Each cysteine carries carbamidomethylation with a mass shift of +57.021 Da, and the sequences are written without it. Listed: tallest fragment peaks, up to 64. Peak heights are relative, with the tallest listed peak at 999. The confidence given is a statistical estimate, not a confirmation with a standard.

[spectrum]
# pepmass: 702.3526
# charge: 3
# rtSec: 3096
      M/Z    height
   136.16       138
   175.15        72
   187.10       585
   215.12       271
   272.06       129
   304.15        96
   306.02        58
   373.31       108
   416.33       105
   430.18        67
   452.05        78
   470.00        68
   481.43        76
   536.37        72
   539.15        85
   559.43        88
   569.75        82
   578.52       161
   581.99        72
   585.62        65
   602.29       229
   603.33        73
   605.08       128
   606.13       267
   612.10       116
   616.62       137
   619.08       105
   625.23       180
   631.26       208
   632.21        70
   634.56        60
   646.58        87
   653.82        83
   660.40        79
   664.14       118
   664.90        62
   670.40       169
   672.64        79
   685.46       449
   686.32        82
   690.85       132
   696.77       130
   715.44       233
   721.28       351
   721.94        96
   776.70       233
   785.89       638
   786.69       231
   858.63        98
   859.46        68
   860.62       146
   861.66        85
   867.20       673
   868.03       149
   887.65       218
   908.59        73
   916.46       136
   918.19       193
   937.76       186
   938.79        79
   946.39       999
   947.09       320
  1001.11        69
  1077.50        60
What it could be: {"DVGTYETEHNTLFGPIRR": "99%"}
PTMs: none
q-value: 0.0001
Observed mass: 2104.036 Da
Order not fixed by the main ion series: H9-T11, L12-R17
Explained peaks: 136.16 -> Y immonium | 175.15 -> y1+ | 187.10 -> a2+ | 215.12 -> b2+ | 272.06 -> b3+ | 373.31 -> b4+ or y6++ | 536.37 -> b5+ | 578.52 -> y14+++ | 606.13 -> y10++ | 612.10 -> y15+++ | 631.26 -> y16+++ | 664.14 -> y17+++ | 670.40 -> y11++ | 721.28 -> y12++ | 785.89 -> y13++ | 858.63 -> y7+ | 859.46 -> y7+ isotope | 867.20 -> y14++ | 908.59 -> y15-H2O++ | 946.39 -> y16++

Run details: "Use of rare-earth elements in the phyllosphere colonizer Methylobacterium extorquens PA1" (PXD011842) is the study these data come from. Sample from Methylorubrum extorquens PA1. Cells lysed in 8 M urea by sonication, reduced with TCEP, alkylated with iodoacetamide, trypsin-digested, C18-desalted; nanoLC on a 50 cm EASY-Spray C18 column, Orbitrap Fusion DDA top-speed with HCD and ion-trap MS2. Experimental condition: strain: PA1; material: bacterial cells. The proteins underwent trypsin digestion. Fragmentation by HCD; spectra measured on Orbitrap Fusion. The fragment scans are low resolution (about ±0.5 m/z).